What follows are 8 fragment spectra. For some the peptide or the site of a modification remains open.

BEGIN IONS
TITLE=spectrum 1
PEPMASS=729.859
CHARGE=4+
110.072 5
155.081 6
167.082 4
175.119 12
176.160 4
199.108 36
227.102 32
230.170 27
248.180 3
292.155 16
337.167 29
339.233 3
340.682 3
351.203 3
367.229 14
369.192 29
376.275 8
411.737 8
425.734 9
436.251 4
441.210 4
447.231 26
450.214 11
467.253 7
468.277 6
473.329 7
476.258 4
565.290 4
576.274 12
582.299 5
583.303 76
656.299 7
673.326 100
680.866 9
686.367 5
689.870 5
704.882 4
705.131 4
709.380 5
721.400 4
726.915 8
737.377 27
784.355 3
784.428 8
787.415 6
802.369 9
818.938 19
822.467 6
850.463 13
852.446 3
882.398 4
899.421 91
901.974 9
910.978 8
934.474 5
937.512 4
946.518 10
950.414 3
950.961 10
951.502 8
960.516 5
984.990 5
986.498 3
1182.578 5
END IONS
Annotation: y1+ at 175.12, y4+ at 447.23, y5+ at 576.27, y6+ at 673.33, y6++ at 337.17, y7+ at 802.37, y8+ at 899.42, y8++ at 450.21, y11+ at 1182.58, b1+ at 367.23, b2+ at 468.28, b3+ at 583.30, b3++ at 292.16, b4++ at 340.68, b5+ at 737.38, b5++ at 369.19, b6+ at 850.46, b6++ at 425.73, b7+ at 951.50, b7++ at 476.26, b10++ at 726.92, b11++ at 784.43, y6-NH3+ at 656.30, y7-H2O+ at 784.36, y8-NH3+ at 882.40, y8-H2O++ at 441.21, y16-H3PO4++ at 934.47, y17-H3PO4++ at 984.99, b3-H2O+ at 565.29, b7-H2O++ at 467.25, b12-H3PO4++ at 818.94, b14-H3PO4++ at 910.98, b14-H2O++ at 950.96, b15-H3PO4++ at 960.52, a1+ at 339.23, a5+ at 709.38, a6+ at 822.47, internal-PG at 155.08, internal-PE-CO at 199.11, internal-PE at 227.10, H immonium at 110.07, tag ion at 230.17
Sequences that fit:
  [TMT6plex]-HTDPGLTGSK[TMT6plex]DS[Phospho]PSVPEPEGSQR: 0.99
PTMs: a TMT 6/10/11-plex tag on the N-terminus, a TMT 6/10/11-plex tag on K10 and phosphorylation on S12
Chemical formula: C114[13C]8H197N32[15N]2O46P
Cleavages seen: 16 of 22
Protein's organism: Rattus norvegicus
Measured neutral mass: 2915.407 Da

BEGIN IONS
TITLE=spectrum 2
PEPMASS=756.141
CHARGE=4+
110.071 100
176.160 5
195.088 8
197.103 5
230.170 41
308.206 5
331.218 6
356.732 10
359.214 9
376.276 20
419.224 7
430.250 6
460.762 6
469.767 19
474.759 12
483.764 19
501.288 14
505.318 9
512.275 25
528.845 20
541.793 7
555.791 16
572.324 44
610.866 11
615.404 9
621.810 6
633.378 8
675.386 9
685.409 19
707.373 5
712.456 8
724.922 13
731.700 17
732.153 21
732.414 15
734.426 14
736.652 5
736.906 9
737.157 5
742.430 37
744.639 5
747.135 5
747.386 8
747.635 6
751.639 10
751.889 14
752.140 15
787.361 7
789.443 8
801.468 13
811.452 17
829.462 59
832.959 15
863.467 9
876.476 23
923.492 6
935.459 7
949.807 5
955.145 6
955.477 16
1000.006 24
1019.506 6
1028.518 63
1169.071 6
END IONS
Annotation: y1+ at 376.28, y2+ at 505.32, y3+ at 633.38, y4+ at 734.43, y5+ at 863.47, y6++ at 610.87, y7++ at 675.39, y8++ at 724.92, y9++ at 789.44, y10++ at 832.96, y11++ at 876.48, y13++ at 1000.01, y14++ at 1028.52, y15+++ at 731.70, y17++ at 1169.07, b1+ at 359.21, b2+ at 430.25, b3+ at 501.29, b4+ at 572.32, b5+ at 685.41, b6+ at 742.43, b7+ at 829.46, b8++ at 483.76, b9++ at 512.28, b10++ at 555.79, b14++ at 787.36, y14-H2O++ at 1019.51, b7-H2O+ at 811.45, b8-H2O++ at 474.76, a1+ at 331.22, a7+ at 801.47, prec-H2O++++ at 751.64, prec-NH3++++ at 751.89, internal-HG at 195.09, H immonium at 110.07, tag ion at 230.17, prec-NH3++++ iso1 at 752.14
Sequences that fit:
  [TMT6plex]-EAAALGSHGSC[Carbamidomethyl]SSEVEK[TMT6plex]ETQEK[TMT6plex]: 0.99
PTMs: a TMT 6/10/11-plex tag on the N-terminus, carbamidomethylation on C11, a TMT 6/10/11-plex tag on K17 and a TMT 6/10/11-plex tag on K22
Chemical formula: C117[13C]12H212N31[15N]3O46S
Cleavages seen: 21 of 21
Protein's organism: Rattus norvegicus
Measured neutral mass: 3020.535 Da

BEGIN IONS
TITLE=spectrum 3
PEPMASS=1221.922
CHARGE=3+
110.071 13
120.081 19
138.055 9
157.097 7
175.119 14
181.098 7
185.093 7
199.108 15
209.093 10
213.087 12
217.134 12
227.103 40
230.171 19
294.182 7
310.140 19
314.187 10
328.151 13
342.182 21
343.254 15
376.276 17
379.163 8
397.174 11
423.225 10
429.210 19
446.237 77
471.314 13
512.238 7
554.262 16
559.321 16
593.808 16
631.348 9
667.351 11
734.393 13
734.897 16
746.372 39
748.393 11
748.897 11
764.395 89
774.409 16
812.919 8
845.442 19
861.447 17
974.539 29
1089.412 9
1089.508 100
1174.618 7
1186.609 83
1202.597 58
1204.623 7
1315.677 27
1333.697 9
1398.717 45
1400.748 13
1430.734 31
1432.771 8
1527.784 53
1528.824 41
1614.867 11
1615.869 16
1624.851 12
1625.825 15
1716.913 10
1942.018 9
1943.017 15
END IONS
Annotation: y1+ at 175.12, y4+ at 446.24, y5+ at 559.32, y7+ at 774.41, y8+ at 861.45, y9+ at 974.54, y11+ at 1186.61, y11++ at 593.81, y12++ at 667.35, y13+ at 1430.73, y14+ at 1527.78, y14++ at 764.40, b1+ at 343.25, b2+ at 471.31, b3+ at 631.35, b4+ at 746.37, b5+ at 845.44, b7+ at 1089.51, b8+ at 1202.60, b9+ at 1315.68, y4-NH3+ at 429.21, b10-H3PO4+ at 1398.72, internal-SP-CO at 157.10, internal-SP at 185.09, internal-PE-CO at 199.11, internal-PE-H2O at 209.09, internal-PD at 213.09, internal-PE at 227.10, internal-PET-H2O at 310.14, internal-PET at 328.15, internal-PPF at 342.18, internal-PETSP at 512.24, internal-PPFPD at 554.26, F immonium at 120.08, tag ion at 230.17
Sequences that fit:
  [TMT6plex]-LQC[Carbamidomethyl]DVEDIIT[Phospho]PEPETSPPFPDLSSQLPSSR: 0.80
  [TMT6plex]-LQC[Carbamidomethyl]DVEDIITPEPETS[Phospho]PPFPDLSSQLPSSR: 0.15
The site of the modification is ambiguous.
Protein's organism: Rattus norvegicus
Measured neutral mass: 3662.744 Da

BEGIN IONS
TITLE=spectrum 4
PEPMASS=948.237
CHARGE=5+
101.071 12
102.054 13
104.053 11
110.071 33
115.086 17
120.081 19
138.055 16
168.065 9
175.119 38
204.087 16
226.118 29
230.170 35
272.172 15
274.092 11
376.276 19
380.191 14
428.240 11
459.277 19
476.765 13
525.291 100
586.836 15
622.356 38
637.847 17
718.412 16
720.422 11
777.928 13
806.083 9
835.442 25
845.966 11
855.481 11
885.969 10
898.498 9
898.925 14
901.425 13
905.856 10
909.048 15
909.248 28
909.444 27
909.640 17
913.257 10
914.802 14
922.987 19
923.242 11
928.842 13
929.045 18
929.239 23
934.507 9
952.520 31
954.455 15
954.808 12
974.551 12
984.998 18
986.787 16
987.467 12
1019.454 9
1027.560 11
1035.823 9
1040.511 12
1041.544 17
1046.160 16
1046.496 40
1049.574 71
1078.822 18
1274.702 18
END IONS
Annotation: y1+ at 175.12, y6+ at 718.41, y7+ at 855.48, y7++ at 428.24, y8+ at 952.52, y8++ at 476.77, y9+ at 1049.57, y9++ at 525.29, y11+ at 1274.70, y11++ at 637.85, b5++ at 459.28, b8++ at 586.84, b9++ at 622.36, b11++ at 720.42, b12++ at 777.93, b13++ at 835.44, b14++ at 885.97, b24+++ at 1019.45, b16-H3PO4++ at 985.00, b17-H3PO4++ at 1041.54, internal-PQ at 226.12, Q immonium at 101.07, E immonium at 102.05, M immonium at 104.05, H immonium at 110.07, F immonium at 120.08, tag ion at 230.17
Sequences that fit:
  [TMT6plex]-GSGEK[TMT6plex]PASAPVDDTES[Phospho]LHS[Phospho]QGEEEFEMPQPPHGHVLHR: 0.85
PTMs: a TMT 6/10/11-plex tag on the N-terminus, a TMT 6/10/11-plex tag on K5, phosphorylation on S16 and phosphorylation on S19
Chemical formula: C191[13C]8H306N54[15N]2O72P2S
Cleavages seen: 14 of 37
Measured neutral mass: 4736.149 Da

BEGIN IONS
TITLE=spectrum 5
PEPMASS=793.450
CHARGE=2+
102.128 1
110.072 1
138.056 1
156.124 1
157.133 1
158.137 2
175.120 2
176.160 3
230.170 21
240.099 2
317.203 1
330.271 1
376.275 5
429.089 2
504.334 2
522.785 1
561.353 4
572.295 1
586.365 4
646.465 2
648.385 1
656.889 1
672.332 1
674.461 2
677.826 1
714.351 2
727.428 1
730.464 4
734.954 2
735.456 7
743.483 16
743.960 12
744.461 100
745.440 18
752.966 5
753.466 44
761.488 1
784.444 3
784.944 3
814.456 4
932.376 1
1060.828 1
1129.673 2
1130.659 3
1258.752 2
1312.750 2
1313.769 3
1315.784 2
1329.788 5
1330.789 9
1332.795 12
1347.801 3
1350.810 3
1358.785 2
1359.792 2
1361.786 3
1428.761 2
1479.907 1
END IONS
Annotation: y1+ at 376.28, y2+ at 504.33, y3+ at 561.35, y4+ at 648.39, y5+ at 745.44, b1+ at 317.20, b2+ at 674.46, y5-H2O+ at 727.43, y6-H3PO4+ at 814.46, y7-H3PO4++ at 586.37, b3-H3PO4+ at 743.48, a2+ at 646.47, prec-H3PO4++ at 744.46, prec-H2O++ at 784.44, prec-NH3++ at 784.94, tag ion at 230.17
Sequences that fit:
  [TMT6plex]-SK[TMT6plex]S[Phospho]PSGQK[TMT6plex]: 0.99
PTMs: a TMT 6/10/11-plex tag on the N-terminus, a TMT 6/10/11-plex tag on K2, phosphorylation on S3 and a TMT 6/10/11-plex tag on K8
Chemical formula: C57[13C]12H120N14[15N]3O22P
Cleavages seen: 7 of 7
Protein's organism: Rattus norvegicus
Measured neutral mass: 1584.885 Da

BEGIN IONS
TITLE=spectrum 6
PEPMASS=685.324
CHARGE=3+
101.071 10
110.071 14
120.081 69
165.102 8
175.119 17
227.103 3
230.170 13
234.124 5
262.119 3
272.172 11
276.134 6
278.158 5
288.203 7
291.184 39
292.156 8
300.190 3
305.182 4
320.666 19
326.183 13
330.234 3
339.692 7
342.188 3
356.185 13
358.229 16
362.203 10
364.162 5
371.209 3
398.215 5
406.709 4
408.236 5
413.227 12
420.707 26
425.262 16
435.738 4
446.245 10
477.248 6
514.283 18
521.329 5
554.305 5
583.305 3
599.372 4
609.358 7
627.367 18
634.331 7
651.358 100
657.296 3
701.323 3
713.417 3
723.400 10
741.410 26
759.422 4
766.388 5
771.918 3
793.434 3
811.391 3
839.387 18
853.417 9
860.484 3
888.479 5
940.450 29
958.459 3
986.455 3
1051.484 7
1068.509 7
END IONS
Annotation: y1+ at 175.12, y2+ at 288.20, y3+ at 425.26, y4+ at 554.31, y5+ at 651.36, y5++ at 326.18, y6+ at 766.39, y7+ at 853.42, y8+ at 940.45, y9+ at 1068.51, b1+ at 358.23, b5+ at 839.39, b6+ at 986.46, y3-NH3+ at 408.24, y5-NH3+ at 634.33, y9-NH3+ at 1051.48, b3-H3PO4+ at 514.28, b4-H3PO4+ at 627.37, b5-H3PO4+ at 741.41, b6-H3PO4+ at 888.48, a1+ at 330.23, a5+ at 811.39, a6+ at 958.46, internal-PE at 227.10, internal-NF-CO at 234.12, internal-NF at 262.12, internal-FQ at 276.13, internal-PEH at 364.16, internal-PEHI at 477.25, Q immonium at 101.07, H immonium at 110.07, F immonium at 120.08, tag ion at 230.17
Sequences that fit:
  [TMT6plex]-QSS[Phospho]LNFQSSDPEHIR: 0.65
  [TMT6plex]-QS[Phospho]SLNFQSSDPEHIR: 0.35
The site of the modification is ambiguous.
Measured neutral mass: 2052.950 Da

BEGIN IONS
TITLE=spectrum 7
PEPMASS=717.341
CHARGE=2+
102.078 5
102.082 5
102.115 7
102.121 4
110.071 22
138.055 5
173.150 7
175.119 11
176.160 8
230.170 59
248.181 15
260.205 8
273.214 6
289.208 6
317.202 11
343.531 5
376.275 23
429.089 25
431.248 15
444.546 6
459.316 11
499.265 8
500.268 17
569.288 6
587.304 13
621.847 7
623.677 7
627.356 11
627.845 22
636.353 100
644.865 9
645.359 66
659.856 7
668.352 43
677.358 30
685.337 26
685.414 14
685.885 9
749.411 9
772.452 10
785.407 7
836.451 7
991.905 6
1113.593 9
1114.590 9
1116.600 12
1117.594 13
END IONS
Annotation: y1+ at 376.28, y4+ at 749.41, y5+ at 836.45, b1+ at 317.20, b2+ at 431.25, y2-CH4SO+ at 459.32, y4-CH4SO+ at 685.41, b3-H3PO4+ at 500.27, b4-H3PO4+ at 587.30, a1+ at 289.21, prec-H3PO4++ at 668.35, tag ion at 230.17
Sequences that fit:
  [TMT6plex]-SNS[Phospho]SPEM[Oxidation]K[TMT6plex]: 0.90
  [TMT6plex]-SNSS[Phospho]PEM[Oxidation]K[TMT6plex]: 0.10
The site of the modification is ambiguous.
PTMs: a TMT 6/10/11-plex tag on the N-terminus, phosphorylation on S3, oxidation on M7 and a TMT 6/10/11-plex tag on K8
Chemical formula: C50[13C]8H99N12[15N]2O23PS
Cleavages seen: 5 of 7
Protein's organism: Rattus norvegicus
Measured neutral mass: 1432.667 Da

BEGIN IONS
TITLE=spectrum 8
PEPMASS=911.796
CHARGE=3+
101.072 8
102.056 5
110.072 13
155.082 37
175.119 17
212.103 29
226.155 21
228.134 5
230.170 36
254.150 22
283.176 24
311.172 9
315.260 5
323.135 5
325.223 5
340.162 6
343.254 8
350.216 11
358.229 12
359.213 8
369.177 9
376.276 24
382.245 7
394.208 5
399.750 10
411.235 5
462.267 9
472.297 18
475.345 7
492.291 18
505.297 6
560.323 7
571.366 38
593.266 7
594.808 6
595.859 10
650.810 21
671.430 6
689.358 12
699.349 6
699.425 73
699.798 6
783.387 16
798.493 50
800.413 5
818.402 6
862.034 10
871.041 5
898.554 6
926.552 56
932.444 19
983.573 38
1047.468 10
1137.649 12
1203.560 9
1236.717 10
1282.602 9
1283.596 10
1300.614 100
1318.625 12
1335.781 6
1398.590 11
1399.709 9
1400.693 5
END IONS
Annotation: y1+ at 175.12, y4+ at 462.27, y13+ at 1398.59, y13++ at 699.80, b1+ at 359.21, b2+ at 472.30, b3+ at 571.37, b4+ at 699.43, b5+ at 798.49, b6+ at 926.55, b7+ at 983.57, b9+ at 1137.65, b10+ at 1236.72, b11+ at 1335.78, y7-H3PO4+ at 689.36, y8-H3PO4+ at 818.40, y9-H3PO4+ at 932.44, y10-H3PO4+ at 1047.47, y12-H3PO4+ at 1203.56, y13-H3PO4+ at 1300.61, y13-H3PO4++ at 650.81, a4+ at 671.43, a6+ at 898.55, internal-GP at 155.08, internal-GPG at 212.10, internal-VQ at 228.13, internal-PGV at 254.15, internal-GPGV at 311.17, internal-QGPG at 340.16, internal-PGVD at 369.18, Q immonium at 101.07, E immonium at 102.06, tag ion at 230.17
Sequences that fit:
  [TMT6plex]-ELVQVQGPGVVPGVDNES[Phospho]ASSSIR: 0.55
  [TMT6plex]-ELVQVQGPGVVPGVDNESAS[Phospho]SSIR: 0.40
The site of the modification is ambiguous.
Protein's organism: Rattus norvegicus
Measured neutral mass: 2732.366 Da

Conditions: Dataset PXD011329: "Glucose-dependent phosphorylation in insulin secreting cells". The sample under study is from Rattus norvegicus. Digestion of the proteins employed trypsin. Instrument = LTQ Orbitrap Elite.